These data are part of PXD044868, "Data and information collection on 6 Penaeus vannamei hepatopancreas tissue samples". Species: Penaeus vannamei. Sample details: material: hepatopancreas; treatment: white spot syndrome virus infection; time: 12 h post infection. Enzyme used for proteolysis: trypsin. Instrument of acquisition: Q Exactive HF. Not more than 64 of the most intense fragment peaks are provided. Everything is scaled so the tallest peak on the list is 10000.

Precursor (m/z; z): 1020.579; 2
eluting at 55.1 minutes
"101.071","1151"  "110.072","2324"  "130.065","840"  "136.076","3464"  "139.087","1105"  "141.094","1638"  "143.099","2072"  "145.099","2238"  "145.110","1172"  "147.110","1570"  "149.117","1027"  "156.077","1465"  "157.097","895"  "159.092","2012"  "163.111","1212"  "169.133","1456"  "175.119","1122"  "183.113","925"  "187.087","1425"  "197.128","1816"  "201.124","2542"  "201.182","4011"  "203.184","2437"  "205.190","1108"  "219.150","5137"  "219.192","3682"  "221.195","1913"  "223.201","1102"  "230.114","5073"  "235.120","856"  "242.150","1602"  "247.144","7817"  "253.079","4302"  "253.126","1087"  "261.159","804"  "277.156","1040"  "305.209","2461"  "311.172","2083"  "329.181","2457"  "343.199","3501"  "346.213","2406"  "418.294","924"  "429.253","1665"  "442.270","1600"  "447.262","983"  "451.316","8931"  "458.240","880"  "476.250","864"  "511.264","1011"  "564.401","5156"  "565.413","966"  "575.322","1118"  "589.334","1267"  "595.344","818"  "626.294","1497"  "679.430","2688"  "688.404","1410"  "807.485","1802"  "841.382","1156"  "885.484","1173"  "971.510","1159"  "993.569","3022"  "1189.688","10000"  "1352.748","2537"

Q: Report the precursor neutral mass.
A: Neutral mass = 2 × (m/z − 1.00728) = 2039.143 Da.

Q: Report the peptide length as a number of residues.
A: It contains 14 residues.

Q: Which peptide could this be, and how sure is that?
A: FVVTQLYPVWQDLK[iTRAQ8plex] - 0.99

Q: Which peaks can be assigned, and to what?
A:
immonium Q 101.071
immonium Y 136.076
immonium W 159.092
int(PV-CO) 169.133
int(VT-H2O) 183.113
int(PV) 197.128
int(VT) 201.124
a2 219.150
int(TQ) 230.114
int(QL) 242.150
b2 247.144
int(LY) 277.156
int(VTQ-H2O) 311.172
int(VTQ) 329.181
int(TQL) 343.199
b3 346.213
b4-H2O 429.253
int(VTQL) 442.270
b4 447.262
y1 451.316
int(PVWQ) 511.264
y2 564.401
b5 575.322
y7²⁺ 595.344
int(PVWQD) 626.294
y3 679.430
b6 688.404
y4 807.485
y5 993.569
y7 1189.688
y8 1352.748

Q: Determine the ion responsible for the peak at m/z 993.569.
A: mz=993.569; ion=y5; description=the last 5 residues (WQDLK), charge 1+

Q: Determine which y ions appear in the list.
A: y1, y2, y3, y4, y5, y7 and y8.